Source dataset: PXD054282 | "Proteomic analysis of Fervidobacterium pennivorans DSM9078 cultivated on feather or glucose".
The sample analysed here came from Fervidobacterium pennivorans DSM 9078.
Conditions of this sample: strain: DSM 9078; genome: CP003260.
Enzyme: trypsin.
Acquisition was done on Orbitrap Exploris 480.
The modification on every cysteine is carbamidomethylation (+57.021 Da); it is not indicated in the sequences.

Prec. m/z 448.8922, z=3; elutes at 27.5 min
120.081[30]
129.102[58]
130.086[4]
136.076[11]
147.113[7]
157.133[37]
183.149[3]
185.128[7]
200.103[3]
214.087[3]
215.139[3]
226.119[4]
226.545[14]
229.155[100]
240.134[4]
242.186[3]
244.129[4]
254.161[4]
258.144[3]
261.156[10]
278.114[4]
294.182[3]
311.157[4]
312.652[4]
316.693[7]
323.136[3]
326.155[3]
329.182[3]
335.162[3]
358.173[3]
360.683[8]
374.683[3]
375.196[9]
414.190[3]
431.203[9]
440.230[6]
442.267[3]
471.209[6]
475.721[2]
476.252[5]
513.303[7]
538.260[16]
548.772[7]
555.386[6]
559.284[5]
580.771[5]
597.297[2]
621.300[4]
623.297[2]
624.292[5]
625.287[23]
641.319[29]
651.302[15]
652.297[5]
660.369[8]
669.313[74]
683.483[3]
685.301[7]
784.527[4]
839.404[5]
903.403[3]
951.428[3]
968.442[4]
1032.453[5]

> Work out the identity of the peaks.
| m/z | ion |
|---|---|
| 147.113 | y1+ |
| 261.156 | y2+ |
| 375.196 | y3+ |
| 538.260 | y4+ |
| 685.301 | y5+ |
| 903.403 | y7+ |
| 1032.453 | y8+ |
| 580.771 | y9++ |
| 185.128 | b2+ |
| 442.267 | b4+ |
| 513.303 | b5+ |
| 660.369 | b6+ |
| 129.102 | y1-H2O+ |
| 130.086 | y1-NH3+ |
| 244.129 | y2-NH3+ |
| 358.173 | y3-NH3+ |
| 621.300 | y5-CH4SO+ |
| 839.404 | y7-CH4SO+ |
| 968.442 | y8-CH4SO+ |
| 548.772 | y9-CH4SO++ |
| 157.133 | a2+ |
| 329.182 | internal KEA |
| 476.252 | internal KEAF |
| 120.081 | imm F |
| 136.076 | imm Y |

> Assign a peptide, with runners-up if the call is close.
ALKEAFM[+15.9949]YNNK (0.99)

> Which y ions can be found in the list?
y1, y2, y3, y4, y5, y7, y8 and y9.

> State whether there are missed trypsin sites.
Missed sites: 1, after K3.